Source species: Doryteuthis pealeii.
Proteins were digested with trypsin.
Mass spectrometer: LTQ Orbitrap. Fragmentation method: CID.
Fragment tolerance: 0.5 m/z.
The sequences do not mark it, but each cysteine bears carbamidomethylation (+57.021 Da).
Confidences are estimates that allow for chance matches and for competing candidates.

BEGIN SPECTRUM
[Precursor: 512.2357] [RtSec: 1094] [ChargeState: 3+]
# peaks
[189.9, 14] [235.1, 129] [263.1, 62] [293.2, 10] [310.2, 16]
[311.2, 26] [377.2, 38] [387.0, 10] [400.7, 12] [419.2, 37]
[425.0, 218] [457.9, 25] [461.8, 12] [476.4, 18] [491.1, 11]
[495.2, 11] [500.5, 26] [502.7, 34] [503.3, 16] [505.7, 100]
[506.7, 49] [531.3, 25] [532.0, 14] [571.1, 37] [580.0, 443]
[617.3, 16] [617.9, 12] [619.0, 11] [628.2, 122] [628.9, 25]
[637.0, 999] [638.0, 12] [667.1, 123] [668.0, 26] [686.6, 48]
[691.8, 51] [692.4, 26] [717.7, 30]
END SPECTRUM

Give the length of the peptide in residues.
Residues: 12.

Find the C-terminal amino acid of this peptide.
R, that is, arginine.

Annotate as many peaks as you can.
531.3 (y8^2); 580.0 (y9^2 +P); 637.0 (y10^2 +N); 425.0 (y10^3); 686.6 (y11^2 +V); 263.1 (b2 +YV); 505.7 (b8^2); 235.1 (a2); 628.2 (y10-NH3^2 or y10-H2O^2)

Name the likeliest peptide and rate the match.
- YVNPFNHHMYGR (99%)

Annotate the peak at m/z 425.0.
The ion y10^3 accounts for m/z 425.0: the last 10 residues (NPFNHHMYGR), charge 3+.

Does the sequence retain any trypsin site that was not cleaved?
Zero.

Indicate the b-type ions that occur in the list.
b2 and b8.

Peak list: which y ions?
y8, y9, y10 and y11.